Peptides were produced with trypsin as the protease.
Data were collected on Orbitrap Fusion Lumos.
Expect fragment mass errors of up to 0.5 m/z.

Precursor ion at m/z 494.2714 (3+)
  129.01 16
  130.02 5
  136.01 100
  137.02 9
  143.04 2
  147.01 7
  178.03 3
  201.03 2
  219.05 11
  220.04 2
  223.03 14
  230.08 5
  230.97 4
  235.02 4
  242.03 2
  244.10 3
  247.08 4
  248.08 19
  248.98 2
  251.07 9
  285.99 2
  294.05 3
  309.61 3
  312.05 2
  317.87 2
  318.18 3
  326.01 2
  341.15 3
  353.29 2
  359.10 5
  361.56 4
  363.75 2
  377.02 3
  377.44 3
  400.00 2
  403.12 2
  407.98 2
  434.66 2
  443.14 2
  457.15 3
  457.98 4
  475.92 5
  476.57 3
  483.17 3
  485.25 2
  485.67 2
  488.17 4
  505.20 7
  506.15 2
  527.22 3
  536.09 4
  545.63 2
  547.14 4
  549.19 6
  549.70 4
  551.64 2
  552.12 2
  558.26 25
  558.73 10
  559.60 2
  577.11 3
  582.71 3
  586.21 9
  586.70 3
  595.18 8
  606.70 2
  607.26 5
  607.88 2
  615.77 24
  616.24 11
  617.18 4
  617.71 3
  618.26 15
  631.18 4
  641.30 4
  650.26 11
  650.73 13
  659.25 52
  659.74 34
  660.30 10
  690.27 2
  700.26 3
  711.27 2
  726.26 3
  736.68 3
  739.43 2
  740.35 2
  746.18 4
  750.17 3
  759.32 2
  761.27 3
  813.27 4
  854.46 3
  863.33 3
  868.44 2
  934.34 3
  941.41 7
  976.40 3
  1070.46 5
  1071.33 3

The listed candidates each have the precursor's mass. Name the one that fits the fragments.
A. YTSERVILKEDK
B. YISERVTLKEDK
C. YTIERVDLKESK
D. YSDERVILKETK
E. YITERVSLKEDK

Option D, YSDERVILKETK. Matched fragment ions of the b and y series: 4 for A, 5 for B, 5 for C, 15 for D and 5 for E.

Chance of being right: 0.99
Annotated peaks:
y1-H2O 129.01
imm Y 136.01
y1 147.01
a2 223.03
y2-H2O 230.08
y2 248.08
b2 251.07
y3-H2O 359.10
y3 377.02
y4 505.20
y4+i 506.15
y9^2 558.26
y10^2 615.77
y5 618.26
y11-H2O^2 650.26
y11^2 659.25
b6 750.17
b7 863.33
b8 976.40